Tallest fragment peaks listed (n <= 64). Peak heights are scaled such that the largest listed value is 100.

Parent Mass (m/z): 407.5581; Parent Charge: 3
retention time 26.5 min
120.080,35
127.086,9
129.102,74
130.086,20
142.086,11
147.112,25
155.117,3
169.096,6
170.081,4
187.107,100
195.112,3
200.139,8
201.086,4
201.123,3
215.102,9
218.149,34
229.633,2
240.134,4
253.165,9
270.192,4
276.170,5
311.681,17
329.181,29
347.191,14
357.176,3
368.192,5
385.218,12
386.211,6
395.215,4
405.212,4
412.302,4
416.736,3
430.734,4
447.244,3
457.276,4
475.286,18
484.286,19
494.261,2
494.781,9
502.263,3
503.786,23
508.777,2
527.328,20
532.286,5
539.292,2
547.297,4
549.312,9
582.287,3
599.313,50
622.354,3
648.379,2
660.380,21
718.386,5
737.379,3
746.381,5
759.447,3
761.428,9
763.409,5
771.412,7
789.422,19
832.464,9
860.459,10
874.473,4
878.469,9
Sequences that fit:
* DVLRDFKEAK 99%
Calculated mass: 1219.6561 Da | Matched intensity: 73% | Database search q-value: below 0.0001 | Protein: RagB/SusD domain protein (Fjoh_0404, A5FMX2) | Protein positions: 98-107 | Observed mass: 1219.652 Da | Order not shown by the fragments: D1-V2
Peak assignments: 120.08: imm F | 129.10: y1-H2O | 130.09: y1-NH3 | 147.11: y1 | 187.11: a2 | 200.14: y2-H2O | 201.09: int. EA | 201.12: y2-NH3 | 215.10: b2 | 218.15: y2 | 229.63: y4-NH3^2 | 270.19: int. LR | 276.17: int. FK | 311.68: y5^2 | 329.18: y3-H2O | 347.19: y3 | 385.22: int. LRD | 405.21: int. FKE | 447.24: y7^2 | 457.28: y4-H2O | 475.29: y4 | 484.29: b4 | 494.78: y8-H2O^2 | 502.26: b8^2 | 503.79: y8^2 | 532.29: int. LRDF | 547.30: int. RDFK | 582.29: b5-NH3 | 599.31: b5 | 622.35: y5 | 718.39: a6 | 737.38: y6 | 746.38: b6 | 874.47: b7

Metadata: Material from Flavobacterium johnsoniae UW101 was analysed. Digestion protease: trypsin. The experiment used Orbitrap Fusion Lumos as its mass spectrometer.